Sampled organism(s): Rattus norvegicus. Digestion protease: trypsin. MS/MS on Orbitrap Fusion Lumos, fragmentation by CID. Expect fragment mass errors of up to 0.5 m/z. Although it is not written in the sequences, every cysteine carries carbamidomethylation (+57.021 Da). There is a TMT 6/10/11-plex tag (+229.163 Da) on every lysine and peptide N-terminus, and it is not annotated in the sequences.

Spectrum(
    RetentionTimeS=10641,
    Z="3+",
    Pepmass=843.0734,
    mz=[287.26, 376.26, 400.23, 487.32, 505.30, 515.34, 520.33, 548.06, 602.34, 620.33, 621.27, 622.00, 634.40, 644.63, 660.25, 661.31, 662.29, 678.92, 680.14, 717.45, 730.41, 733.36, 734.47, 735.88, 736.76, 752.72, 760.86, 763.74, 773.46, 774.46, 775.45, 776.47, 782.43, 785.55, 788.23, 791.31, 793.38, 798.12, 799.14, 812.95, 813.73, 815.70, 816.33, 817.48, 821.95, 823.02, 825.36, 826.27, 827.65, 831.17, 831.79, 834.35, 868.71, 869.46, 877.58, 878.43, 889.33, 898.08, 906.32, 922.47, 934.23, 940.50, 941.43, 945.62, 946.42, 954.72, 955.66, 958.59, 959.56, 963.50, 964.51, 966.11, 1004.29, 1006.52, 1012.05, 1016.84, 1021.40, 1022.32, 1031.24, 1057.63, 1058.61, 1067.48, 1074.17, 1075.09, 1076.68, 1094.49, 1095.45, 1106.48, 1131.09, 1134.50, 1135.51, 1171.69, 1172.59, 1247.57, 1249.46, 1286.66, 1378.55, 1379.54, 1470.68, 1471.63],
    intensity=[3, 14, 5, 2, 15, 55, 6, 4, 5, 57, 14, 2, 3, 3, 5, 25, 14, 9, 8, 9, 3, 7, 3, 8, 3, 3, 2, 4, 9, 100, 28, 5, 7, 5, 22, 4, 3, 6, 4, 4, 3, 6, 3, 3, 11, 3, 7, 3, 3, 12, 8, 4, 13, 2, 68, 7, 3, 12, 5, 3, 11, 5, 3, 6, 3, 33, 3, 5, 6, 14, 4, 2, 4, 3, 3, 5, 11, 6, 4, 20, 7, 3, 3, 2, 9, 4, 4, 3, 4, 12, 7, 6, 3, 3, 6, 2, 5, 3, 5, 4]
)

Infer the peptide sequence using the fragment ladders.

The precursor has m/z 843.0734 and charge 3+, which gives a neutral mass of 2526.198 Da.

y series, read from the C-terminus, starting from water plus a proton (19.018):
y1 376.26: +357.24 = K(+229.16)
y2 505.30: +129.04 = E
y3 620.33: +115.03 = D
y4 733.36: +113.03 = L/I
y6 963.50: +230.14 = a gap that could be D + D, or E + T, or M + V
y7 1094.49: +130.99 = M
y ion 1470.68: +376.19 = a gap, left open
Remaining mass between the last y ion and MH+: 1056.53 = a gap, left open

b ladder, starting at 1.007 for a proton, read from the N-terminus:
b1 287.26: +286.25 = G with the terminal +229.16
b ion 661.31: +374.05 = a gap, left open
b ion 774.46: +113.15 = L/I
b ion 958.59: +184.13 = a gap that could be A + L/I, or P + S
b ion 1057.63: +99.04 = V
b ion 1171.69: +114.06 = N
b ion 1286.66: +114.97 = D

b 1286.66 plus y 1094.49 differs from the neutral mass plus two protons by 147.06 = maybe F, or M(+15.99)

That gives G[374.05 Da]L[184.13 Da]VND[147.06 Da]M[230.14 Da]LDEK; these steps do not settle the rest. Read L as L or I.

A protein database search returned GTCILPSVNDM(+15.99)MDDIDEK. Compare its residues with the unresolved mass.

- TC(+57.02)I: calculated 374.162, observed 374.05
- PS: calculated 184.085, observed 184.13
- M(+15.99): calculated 147.035, observed 147.06
- DD: calculated 230.054, observed 230.14
Total: 2526.206 Da calculated, 2526.198 Da from the precursor.

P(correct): 0.95
Peak labels:
m/z 376.26: y1
m/z 505.30: y2
m/z 620.33: y3
m/z 733.36: y4
m/z 963.50: y6
m/z 1094.49: y7
m/z 678.92: y9²⁺
m/z 1470.68: y10
m/z 735.88: y10²⁺
m/z 877.58: y13²⁺
m/z 934.23: y14²⁺
m/z 287.26: b1
m/z 661.31: b4
m/z 774.46: b5
m/z 958.59: b7
m/z 1057.63: b8
m/z 1171.69: b9
m/z 1286.66: b10
m/z 717.45: b11²⁺
m/z 898.08: b14²⁺
m/z 954.72: b15²⁺
m/z 1076.68: b17²⁺
m/z 487.32: y2-H2O
m/z 602.34: y3-H2O
m/z 940.50: b7-H2O
m/z 621.27: y3 13C
m/z 734.47: y4 13C
m/z 775.45: b5 13C
m/z 941.43: b7-H2O 13C
m/z 964.51: y6 13C
m/z 1058.61: b8 13C
m/z 1172.59: b9 13C
m/z 1471.63: y10 13C